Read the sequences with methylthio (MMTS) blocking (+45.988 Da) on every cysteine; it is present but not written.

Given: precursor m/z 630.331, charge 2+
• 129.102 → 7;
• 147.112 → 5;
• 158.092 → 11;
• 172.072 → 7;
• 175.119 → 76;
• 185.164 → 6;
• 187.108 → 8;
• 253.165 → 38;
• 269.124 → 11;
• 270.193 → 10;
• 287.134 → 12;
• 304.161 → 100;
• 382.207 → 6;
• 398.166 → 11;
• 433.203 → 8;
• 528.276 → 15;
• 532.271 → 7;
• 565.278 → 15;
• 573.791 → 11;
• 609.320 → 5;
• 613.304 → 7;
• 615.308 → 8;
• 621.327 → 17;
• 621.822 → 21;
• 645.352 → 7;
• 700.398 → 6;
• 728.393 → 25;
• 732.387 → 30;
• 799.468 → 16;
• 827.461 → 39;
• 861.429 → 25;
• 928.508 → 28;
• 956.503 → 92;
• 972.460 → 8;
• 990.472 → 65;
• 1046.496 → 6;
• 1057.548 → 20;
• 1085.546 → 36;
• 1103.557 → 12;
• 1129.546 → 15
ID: LREESLVEER, 0.99
PTMs: none; Calculated mass: 1258.6517 Da; Backbone bonds with an ion: 9 of 9; Source protein: Uncharacterized protein (AXG93_4751s1330, A0A176VHF4); Residues: 424-433; Neutral mass: 1258.647 Da
Fragment matches:
• 129.102 → 7 = none;
• 147.112 → 5 = none;
• 158.092 → 11 = y(1)-17;
• 172.072 → 7 = none;
• 175.119 → 76 = y(1);
• 185.164 → 6 = none;
• 187.108 → 8 = none;
• 253.165 → 38 = b(2)-17;
• 269.124 → 11 = none;
• 270.193 → 10 = b(2);
• 287.134 → 12 = y(2)-17;
• 304.161 → 100 = y(2);
• 382.207 → 6 = b(3)-17;
• 398.166 → 11 = none;
• 433.203 → 8 = y(3);
• 528.276 → 15 = b(4);
• 532.271 → 7 = y(4);
• 565.278 → 15 = y(9)-17^2;
• 573.791 → 11 = y(9)^2;
• 609.320 → 5 = none;
• 613.304 → 7 = none;
• 615.308 → 8 = b(5);
• 621.327 → 17 = prec-18^2;
• 621.822 → 21 = prec-17^2;
• 645.352 → 7 = y(5);
• 700.398 → 6 = a(6);
• 728.393 → 25 = b(6);
• 732.387 → 30 = y(6);
• 799.468 → 16 = a(7);
• 827.461 → 39 = b(7);
• 861.429 → 25 = y(7);
• 928.508 → 28 = a(8);
• 956.503 → 92 = b(8);
• 972.460 → 8 = y(8)-18;
• 990.472 → 65 = y(8);
• 1046.496 → 6 = none;
• 1057.548 → 20 = a(9);
• 1085.546 → 36 = b(9);
• 1103.557 → 12 = none;
• 1129.546 → 15 = y(9)-17

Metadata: Organism(s): Marchantia polymorpha. The protein sample was treated with trypsin for digestion. Spectra were recorded on Orbitrap Exploris 480 using HCD fragmentation.